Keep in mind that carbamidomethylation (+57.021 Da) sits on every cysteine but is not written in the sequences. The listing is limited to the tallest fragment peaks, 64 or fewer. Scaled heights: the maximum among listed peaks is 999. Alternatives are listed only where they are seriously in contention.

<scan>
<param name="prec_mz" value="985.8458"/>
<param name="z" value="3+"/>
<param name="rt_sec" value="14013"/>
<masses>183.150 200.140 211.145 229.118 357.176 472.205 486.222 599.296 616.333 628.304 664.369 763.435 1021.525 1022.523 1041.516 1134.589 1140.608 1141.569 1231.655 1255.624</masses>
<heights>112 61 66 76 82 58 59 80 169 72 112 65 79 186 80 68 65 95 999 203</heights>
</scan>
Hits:
1) GGLEEIKNEAVDLENIPIEEVFEQLK (0.90)
Mods: none; Chemical formula: C131H211N31O46; Intensity explained: 90%; Bonds covered: 11 of 25; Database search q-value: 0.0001
Fragment assignments: 664.369: y5, 763.435: y6, 1021.525: y8, 1134.589: y9, 1231.655: y10, 616.333: y10++, 357.176: b4, 486.222: b5, 599.296: b6, 1041.516: b10, 1140.608: b11, 1255.624: b12, 628.304: b12++, 200.140: a3, 183.150: int. IP-CO, 211.145: int. IP, 229.118: int. DL, 472.205: int. DLEN

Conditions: Proteolysis was carried out with trypsin. Which instrument? Q Exactive.